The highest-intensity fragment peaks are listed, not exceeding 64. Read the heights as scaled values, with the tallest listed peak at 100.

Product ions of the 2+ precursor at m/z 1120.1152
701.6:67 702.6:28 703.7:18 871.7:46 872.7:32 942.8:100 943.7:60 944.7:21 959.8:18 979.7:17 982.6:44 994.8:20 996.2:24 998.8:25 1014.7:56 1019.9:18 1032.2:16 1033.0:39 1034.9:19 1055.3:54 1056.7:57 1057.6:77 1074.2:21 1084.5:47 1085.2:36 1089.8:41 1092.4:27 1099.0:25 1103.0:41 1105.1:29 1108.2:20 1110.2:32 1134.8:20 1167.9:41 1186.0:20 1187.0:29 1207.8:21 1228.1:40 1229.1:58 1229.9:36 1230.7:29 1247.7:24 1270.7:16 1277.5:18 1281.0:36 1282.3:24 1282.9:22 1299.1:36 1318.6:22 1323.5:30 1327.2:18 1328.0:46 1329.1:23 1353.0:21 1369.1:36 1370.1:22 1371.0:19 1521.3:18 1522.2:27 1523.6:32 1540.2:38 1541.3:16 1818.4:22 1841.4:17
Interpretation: GVLLSNESIVTAIAGIDYYLK, probability 0.90
Modified residues: none
Calculated monoisotopic mass: 2238.2148 Da
Mass error: +0.5 ppm
Bonds covered: 4 of 20
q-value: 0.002
Residues whose order the peaks leave open: G1-V10, T11-I13, G15-I16, D17-K21
Peak identities:
701.6 → y5
871.7 → y7
942.8 → y8
1228.1 → y11
1369.1 → b14
994.8 → b10-H2O
1522.2 → b16-NH3
702.6 → y5 isotope
872.7 → y7 isotope
943.7 → y8 isotope
1370.1 → b14 isotope

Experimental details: The sample analysed here came from Selaginella moellendorffii. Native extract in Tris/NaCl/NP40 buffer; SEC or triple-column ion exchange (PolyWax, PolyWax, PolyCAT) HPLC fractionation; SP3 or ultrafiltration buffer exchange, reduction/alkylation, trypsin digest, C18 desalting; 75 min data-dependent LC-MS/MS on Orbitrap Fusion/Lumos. The protease used was trypsin. Instrument = Orbitrap Fusion Lumos. Fragment m/z values are accurate only to about 0.5.